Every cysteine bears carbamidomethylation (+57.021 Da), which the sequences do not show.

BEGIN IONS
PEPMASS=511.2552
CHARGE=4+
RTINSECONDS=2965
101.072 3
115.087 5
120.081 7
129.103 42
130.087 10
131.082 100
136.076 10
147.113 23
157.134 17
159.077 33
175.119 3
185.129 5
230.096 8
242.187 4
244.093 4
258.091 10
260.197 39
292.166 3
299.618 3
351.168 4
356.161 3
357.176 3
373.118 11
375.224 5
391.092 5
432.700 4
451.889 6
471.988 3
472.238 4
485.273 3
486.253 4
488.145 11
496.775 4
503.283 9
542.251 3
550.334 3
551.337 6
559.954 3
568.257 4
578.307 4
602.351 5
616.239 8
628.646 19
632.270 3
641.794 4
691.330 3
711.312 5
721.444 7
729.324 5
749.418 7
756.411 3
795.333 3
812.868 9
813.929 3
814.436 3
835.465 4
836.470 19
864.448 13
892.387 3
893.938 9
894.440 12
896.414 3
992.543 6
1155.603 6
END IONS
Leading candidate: SAPCDDKIYKDFVQDLK [near certain]
Modified residues: only the fixed ones | Formula: C90H140N22O30S | Precursor mass error: +4.4 ppm | Measured neutral mass: 2040.992 Da | Stretches of unproven order: S1-A2, D6-I8
Peak identities: 101.072 (Q immonium); 120.081 (F immonium); 129.103 (y1-18); 130.087 (y1-17); 131.082 (a2); 136.076 (Y immonium); 147.113 (y1); 159.077 (b2); 230.096 (internal PC-28); 242.187 (y2-18); 244.093 (internal QD); 258.091 (internal PC); 260.197 (y2); 292.166 (internal YK); 357.176 (internal QDL); 373.118 (internal PCD); 375.224 (y3); 391.092 (internal CDD); 472.238 (internal DDKI); 485.273 (y4-18); 486.253 (y4-17); 488.145 (internal PCDD); 496.775 (y8^2); 503.283 (y4); 578.307 (y9^2); 602.351 (y5); 616.239 (internal PCDDK); 628.646 (y15^3); 729.324 (internal PCDDKI); 749.418 (y6); 756.411 (y12^2); 813.929 (y13^2); 814.436 (y13^2 iso1); 864.448 (y7); 893.938 (y14^2); 894.440 (y14^2 iso1); 992.543 (y8); 1155.603 (y9)

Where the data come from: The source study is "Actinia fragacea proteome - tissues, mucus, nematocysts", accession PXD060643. Sample: Actinia fragacea. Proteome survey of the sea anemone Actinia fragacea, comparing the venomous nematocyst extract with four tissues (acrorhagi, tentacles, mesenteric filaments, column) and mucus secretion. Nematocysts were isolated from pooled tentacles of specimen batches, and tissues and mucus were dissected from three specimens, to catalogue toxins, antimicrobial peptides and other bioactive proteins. Recorded for this sample: extract: SDT buffer protein extract, trypsin digest. Enzyme used for proteolysis: trypsin. Spectra from Q Exactive HF, fragmentation method HCD.